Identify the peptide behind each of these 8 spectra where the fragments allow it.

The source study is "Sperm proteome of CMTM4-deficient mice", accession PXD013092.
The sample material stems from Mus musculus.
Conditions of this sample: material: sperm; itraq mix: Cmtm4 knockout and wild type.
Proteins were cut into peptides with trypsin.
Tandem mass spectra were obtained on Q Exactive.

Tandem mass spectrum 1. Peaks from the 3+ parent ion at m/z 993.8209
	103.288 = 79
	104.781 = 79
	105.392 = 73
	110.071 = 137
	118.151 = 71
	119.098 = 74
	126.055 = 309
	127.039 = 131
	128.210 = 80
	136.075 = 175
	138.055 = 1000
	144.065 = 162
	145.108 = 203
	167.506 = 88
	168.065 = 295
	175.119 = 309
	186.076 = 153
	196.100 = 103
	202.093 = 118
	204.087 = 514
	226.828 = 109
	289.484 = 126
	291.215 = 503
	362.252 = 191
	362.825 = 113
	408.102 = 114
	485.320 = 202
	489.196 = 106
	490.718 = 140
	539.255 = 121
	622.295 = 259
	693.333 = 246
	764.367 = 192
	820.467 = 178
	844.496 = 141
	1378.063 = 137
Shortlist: not identified

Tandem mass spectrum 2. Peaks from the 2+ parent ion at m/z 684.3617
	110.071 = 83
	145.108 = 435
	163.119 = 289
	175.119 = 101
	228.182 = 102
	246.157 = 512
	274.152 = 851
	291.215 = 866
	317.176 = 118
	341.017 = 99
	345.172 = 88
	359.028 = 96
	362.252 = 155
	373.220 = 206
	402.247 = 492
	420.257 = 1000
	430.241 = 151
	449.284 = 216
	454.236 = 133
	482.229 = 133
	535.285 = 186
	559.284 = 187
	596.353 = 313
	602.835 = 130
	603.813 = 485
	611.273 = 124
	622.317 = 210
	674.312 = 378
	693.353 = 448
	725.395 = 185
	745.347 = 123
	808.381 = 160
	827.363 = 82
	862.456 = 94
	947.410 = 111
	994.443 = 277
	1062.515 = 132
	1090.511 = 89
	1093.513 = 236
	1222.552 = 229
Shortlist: unidentified

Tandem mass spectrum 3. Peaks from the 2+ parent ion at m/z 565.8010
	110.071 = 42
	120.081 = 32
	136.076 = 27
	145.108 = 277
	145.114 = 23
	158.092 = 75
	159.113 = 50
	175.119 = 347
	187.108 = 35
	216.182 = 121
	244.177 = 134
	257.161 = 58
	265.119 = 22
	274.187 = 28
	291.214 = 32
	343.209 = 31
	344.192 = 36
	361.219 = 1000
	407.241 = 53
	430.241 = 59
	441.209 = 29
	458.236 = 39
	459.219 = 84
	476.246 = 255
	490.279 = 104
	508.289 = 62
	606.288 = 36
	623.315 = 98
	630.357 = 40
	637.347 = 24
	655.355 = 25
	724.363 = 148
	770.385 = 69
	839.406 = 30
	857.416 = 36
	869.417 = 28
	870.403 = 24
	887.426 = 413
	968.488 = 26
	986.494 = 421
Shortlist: unknown

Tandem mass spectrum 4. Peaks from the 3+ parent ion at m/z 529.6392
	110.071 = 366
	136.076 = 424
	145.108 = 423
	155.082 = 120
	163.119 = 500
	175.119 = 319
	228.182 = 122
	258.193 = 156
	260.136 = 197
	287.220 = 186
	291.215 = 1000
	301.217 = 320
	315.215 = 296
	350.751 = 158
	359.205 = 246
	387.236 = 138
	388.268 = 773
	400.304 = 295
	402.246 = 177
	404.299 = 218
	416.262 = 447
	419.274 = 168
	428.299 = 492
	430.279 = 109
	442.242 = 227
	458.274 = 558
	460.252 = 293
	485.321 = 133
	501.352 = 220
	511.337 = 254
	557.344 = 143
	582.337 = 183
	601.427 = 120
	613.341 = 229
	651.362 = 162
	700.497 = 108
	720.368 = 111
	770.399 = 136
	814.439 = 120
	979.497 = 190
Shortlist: none found

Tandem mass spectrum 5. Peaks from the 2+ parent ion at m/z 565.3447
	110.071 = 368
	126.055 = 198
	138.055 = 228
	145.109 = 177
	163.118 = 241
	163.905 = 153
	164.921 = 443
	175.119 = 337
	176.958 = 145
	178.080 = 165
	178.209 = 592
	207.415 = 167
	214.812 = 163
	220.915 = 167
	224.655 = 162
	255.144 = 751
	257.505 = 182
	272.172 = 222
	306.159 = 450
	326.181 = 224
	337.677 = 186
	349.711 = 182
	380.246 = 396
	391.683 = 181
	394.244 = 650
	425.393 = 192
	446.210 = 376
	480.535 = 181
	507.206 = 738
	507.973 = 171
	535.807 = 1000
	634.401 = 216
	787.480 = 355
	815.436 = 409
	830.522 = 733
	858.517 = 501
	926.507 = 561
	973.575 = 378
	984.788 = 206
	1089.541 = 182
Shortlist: unidentified

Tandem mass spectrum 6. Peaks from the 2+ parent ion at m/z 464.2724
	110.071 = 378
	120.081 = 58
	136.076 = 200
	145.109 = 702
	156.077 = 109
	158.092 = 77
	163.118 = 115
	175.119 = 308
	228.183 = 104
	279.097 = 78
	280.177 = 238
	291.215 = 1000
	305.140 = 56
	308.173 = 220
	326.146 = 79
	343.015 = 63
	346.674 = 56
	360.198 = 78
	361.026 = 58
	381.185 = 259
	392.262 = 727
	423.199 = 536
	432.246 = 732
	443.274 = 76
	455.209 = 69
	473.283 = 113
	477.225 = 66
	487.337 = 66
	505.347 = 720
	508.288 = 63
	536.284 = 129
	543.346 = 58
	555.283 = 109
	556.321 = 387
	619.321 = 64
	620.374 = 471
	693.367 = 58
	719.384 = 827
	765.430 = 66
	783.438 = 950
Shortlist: no reliable match

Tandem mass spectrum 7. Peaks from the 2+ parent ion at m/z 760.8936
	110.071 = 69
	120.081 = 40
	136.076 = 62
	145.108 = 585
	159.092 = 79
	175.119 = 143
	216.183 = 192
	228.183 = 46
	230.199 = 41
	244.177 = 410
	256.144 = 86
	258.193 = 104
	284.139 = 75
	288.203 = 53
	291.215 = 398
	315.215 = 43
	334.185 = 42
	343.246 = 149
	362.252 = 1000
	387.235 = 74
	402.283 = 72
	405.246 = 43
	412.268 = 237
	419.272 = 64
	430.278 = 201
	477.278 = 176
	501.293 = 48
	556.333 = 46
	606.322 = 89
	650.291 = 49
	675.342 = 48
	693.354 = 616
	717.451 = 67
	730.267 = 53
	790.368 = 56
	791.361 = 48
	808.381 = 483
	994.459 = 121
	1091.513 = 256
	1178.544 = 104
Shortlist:
* [iTRAQ4plex]-VVSVTQNSGSENR: likely
Assigned peaks:
175.119,y1
1091.513,y10
1178.544,y11
244.177,b1
343.246,b2
430.278,b3
412.268,b3-H2O
216.183,a1
402.283,a3
145.108,whole tag

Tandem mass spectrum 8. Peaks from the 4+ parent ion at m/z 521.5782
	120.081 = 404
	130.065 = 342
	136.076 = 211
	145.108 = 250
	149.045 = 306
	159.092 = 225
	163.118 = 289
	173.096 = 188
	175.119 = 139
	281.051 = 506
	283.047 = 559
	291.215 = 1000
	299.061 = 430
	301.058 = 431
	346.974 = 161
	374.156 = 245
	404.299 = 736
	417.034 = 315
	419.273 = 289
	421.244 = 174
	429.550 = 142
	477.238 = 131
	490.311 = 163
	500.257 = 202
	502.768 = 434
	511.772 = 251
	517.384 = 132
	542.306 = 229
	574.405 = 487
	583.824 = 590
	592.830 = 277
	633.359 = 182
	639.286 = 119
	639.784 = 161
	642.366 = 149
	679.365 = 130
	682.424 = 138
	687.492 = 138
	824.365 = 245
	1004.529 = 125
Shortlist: no reliable match